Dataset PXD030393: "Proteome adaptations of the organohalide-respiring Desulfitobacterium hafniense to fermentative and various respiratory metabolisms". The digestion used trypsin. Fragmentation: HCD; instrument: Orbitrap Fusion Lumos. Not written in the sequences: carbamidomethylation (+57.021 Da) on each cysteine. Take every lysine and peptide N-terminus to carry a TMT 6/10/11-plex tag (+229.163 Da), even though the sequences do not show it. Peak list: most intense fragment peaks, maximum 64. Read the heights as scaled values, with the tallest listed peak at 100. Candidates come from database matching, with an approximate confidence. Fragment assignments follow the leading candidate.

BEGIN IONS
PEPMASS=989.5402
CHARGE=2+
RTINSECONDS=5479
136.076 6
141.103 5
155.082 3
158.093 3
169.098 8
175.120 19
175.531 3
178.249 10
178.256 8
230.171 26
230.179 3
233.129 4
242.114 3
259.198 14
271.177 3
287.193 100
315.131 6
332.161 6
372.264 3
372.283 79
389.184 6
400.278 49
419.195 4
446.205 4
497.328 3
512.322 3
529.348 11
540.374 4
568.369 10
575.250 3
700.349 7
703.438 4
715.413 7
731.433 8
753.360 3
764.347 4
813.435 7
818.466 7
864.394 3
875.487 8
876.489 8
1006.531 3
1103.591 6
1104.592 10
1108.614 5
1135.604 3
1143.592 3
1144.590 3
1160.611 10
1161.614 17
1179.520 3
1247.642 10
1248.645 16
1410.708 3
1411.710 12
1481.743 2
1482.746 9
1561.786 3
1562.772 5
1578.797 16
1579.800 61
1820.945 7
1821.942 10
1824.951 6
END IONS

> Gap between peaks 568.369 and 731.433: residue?
The distance between the peaks is 163.064, which fits the residue mass of tyrosine (Y), 163.063.

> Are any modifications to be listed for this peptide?
No reportable modification.

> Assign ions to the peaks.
[(175.120, "y1"), (529.348, "y4"), (715.413, "y6"), (1006.531, "y8"), (1103.591, "y9"), (1160.611, "y10"), (1247.642, "y11"), (1410.708, "y12"), (1481.743, "y13"), (1578.797, "y14"), (287.193, "b1"), (400.278, "b2"), (497.328, "b3"), (568.369, "b4"), (731.433, "b5"), (818.466, "b6"), (875.487, "b7"), (1135.604, "b9"), (158.093, "y1-NH3"), (271.177, "y2-NH3"), (512.322, "y4-NH3"), (1143.592, "y10-NH3"), (259.198, "a1"), (372.283, "a2"), (540.374, "a4"), (703.438, "a5"), (141.103, "int. PA-CO"), (155.082, "int. GP"), (169.098, "int. PA"), (242.114, "int. SGP"), (315.131, "int. QGE"), (332.161, "int. PAY"), (389.184, "int. PYQ"), (419.195, "int. PAYS"), (446.205, "int. GPYQ"), (575.250, "int. PYQGE"), (136.076, "immonium Y"), (230.171, "intact tag"), (876.489, "b7 iso1"), (1144.590, "y10-NH3 iso1")]

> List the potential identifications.
GIPAYSGPYQGEQLLR, very strong